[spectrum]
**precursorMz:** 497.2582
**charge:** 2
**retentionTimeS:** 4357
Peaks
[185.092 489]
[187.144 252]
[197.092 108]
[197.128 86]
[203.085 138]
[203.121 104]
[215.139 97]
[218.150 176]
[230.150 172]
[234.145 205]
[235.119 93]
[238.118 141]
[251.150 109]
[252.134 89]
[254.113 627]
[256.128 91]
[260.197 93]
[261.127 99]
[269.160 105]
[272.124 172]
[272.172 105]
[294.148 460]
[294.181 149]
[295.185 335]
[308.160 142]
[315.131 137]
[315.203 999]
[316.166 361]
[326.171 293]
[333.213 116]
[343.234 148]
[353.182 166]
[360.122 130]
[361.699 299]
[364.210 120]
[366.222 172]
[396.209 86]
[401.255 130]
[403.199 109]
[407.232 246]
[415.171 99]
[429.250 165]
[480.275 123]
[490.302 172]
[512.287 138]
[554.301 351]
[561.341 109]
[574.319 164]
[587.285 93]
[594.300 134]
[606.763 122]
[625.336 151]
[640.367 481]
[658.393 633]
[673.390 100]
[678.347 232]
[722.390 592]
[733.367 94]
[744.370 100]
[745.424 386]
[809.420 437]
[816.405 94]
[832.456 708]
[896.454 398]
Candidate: PSSPAFLM(ox)K
Confidence: 99%
Modifications: oxidation on M8
Formula: C45H72N10O13S
Monoisotopic mass: 992.5001 Da
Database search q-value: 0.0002
From protein: Glutamine synthetase (glnA, Q8KCK4)
Protein positions: 134-142
Peptide ends: one end was not made by the enzyme
Residues whose order the peaks leave open: M8-K9
Annotation: 185.092 (b2); 230.150 (y2-CH4SO); 238.118 (int(SPA-H2O)); 254.113 (b3-H2O); 256.128 (int(SPA)); 272.124 (b3); 294.148 (y2); 316.166 (int(PAF)); 343.234 (y3-CH4SO); 353.182 (y6-NH3²⁺); 361.699 (y6²⁺); 396.209 (y7-H2O²⁺); 403.199 (int(SPAF)); 407.232 (y3); 429.250 (int(PAFL)); 490.302 (y4-CH4SO); 554.301 (y4); 561.341 (y5-CH4SO); 587.285 (b6); 625.336 (y5); 658.393 (y6-CH4SO); 722.390 (y6); 745.424 (y7-CH4SO); 809.420 (y7); 832.456 (y8-CH4SO); 896.454 (y8)

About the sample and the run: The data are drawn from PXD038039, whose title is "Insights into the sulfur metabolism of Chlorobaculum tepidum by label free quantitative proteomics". The sample comes from Chlorobaculum tepidum TLS. Recorded for this sample: material: whole cell lysate; time: 20 hours post incubation. Digestion protease: trypsin. These are HCD spectra.